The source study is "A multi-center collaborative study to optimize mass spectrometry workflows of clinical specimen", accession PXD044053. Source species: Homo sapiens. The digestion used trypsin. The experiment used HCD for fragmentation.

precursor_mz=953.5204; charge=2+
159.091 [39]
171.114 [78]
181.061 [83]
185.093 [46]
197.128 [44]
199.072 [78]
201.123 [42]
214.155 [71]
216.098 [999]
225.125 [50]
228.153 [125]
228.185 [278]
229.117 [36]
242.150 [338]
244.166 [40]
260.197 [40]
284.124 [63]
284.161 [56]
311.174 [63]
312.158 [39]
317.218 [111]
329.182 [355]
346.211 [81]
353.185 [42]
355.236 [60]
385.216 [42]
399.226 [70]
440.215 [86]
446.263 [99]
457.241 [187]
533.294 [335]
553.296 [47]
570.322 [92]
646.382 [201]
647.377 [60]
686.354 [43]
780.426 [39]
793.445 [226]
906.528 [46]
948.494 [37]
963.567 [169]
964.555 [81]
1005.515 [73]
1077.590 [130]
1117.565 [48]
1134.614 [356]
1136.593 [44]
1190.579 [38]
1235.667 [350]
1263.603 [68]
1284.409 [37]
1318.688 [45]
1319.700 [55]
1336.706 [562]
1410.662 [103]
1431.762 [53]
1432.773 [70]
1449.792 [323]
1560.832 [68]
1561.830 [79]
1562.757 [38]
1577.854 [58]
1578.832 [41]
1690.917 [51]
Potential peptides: {"SQLQLTTGNGLFLSEGLK": "99%"}
PTMs: none
Elemental formula: C84H140N22O28
Mass error: +2.9 ppm
Bond coverage: 14 of 17
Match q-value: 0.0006
Protein's organism: Homo sapiens
Peptide ends: one end was not made by the enzyme
Order taken from the database: S1-Q2, N9-G10, L17-K18
Ions assigned:
159.091 [39] [?]
171.114 [78] [internal GL]
181.061 [83] [?]
185.093 [46] [?]
197.128 [44] [?]
199.072 [78] [b2-NH3]
201.123 [42] [internal LS]
214.155 [71] [internal QL-CO]
216.098 [999] [b2]
225.125 [50] [?]
228.153 [125] [?]
228.185 [278] [?]
229.117 [36] [?]
242.150 [338] [internal QL]
244.166 [40] [?]
260.197 [40] [y2]
284.124 [63] [?]
284.161 [56] [?]
311.174 [63] [b3-H2O]
312.158 [39] [b3-NH3]
317.218 [111] [y3]
329.182 [355] [b3]
346.211 [81] [?]
353.185 [42] [?]
355.236 [60] [internal LQL]
385.216 [42] [?]
399.226 [70] [?]
440.215 [86] [b4-NH3]
446.263 [99] [y4]
457.241 [187] [b4]
533.294 [335] [y5]
553.296 [47] [b5-NH3]
570.322 [92] [b5]
646.382 [201] [y6]
647.377 [60] [?]
686.354 [43] [?]
780.426 [39] [y15-H2O^2]
793.445 [226] [y7]
906.528 [46] [y8]
948.494 [37] [?]
963.567 [169] [?]
964.555 [81] [?]
1005.515 [73] [?]
1077.590 [130] [y10]
1117.565 [48] [?]
1134.614 [356] [y11]
1136.593 [44] [?]
1190.579 [38] [?]
1235.667 [350] [y12]
1263.603 [68] [?]
1284.409 [37] [?]
1318.688 [45] [y13-H2O]
1319.700 [55] [y13-H2O+i]
1336.706 [562] [y13]
1410.662 [103] [?]
1431.762 [53] [?]
1432.773 [70] [y14-NH3]
1449.792 [323] [y14]
1560.832 [68] [y15-NH3]
1561.830 [79] [y15-NH3+i]
1562.757 [38] [?]
1577.854 [58] [y15]
1578.832 [41] [?]
1690.917 [51] [y16]